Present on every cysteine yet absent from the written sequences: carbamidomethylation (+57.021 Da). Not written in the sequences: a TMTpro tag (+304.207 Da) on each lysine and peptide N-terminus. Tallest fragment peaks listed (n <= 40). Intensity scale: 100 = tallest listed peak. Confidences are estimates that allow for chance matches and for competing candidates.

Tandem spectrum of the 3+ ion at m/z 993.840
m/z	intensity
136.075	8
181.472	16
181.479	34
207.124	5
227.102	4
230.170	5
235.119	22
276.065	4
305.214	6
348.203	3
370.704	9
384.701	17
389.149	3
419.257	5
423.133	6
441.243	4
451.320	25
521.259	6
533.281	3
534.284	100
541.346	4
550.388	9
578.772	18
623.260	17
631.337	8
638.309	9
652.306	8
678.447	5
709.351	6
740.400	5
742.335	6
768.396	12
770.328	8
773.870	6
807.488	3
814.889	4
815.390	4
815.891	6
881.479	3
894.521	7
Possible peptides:
1) NDPHLCDFIETYYLSEQVK (very high, 99%)
Mods: only the fixed ones | Theoretical neutral mass: 2978.4981 Da | Share of listed intensity explained: 77% | Backbone bonds with an ion: 13 of 18 | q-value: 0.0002 | Source protein: Ferritin heavy chain (Fth1, P09528) | Position in protein: 126-144 | Species: Mus musculus | Precursor neutral mass: 2978.498 Da
Fragment ions:
136.075 imm. Y
207.124 PH-CO internal
235.119 PH internal
276.065 CD internal
305.214 whole tag
348.203 PHL internal
384.701 b4++
389.149 LCD internal
419.257 b1
423.133 CDF internal
441.243 b5++
451.320 y1
521.259 b6++
534.284 b2
550.388 y2
578.772 b7++
623.260 PHLCD internal
631.337 b3
652.306 b8++
678.447 y3
740.400 a4
768.396 b4
770.328 PHLCDF internal
807.488 y4
814.889 b11-H2O++
815.390 b11-H2O++ isotope
815.891 b11-H2O++ 2nd isotope
881.479 b5
894.521 y5

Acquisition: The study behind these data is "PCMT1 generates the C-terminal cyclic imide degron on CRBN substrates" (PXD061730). Species listed for the study: Homo sapiens and Mus musculus. Urea lysis, reduction and alkylation, methanol-chloroform precipitation, Lys-C/trypsin digestion, TMTpro 16-plex labelling, high-pH reverse-phase fractionation into 20 pooled fractions, LC-MS/MS on an Orbitrap Eclipse. Sample conditions: run type: fraction series; material: hippocampus; tmt channels: wild type and Crbn knockout mice (4 each); fraction: 10. The sample was digested using trypsin. The instrument was Orbitrap Eclipse, and the fragmentation method was HCD.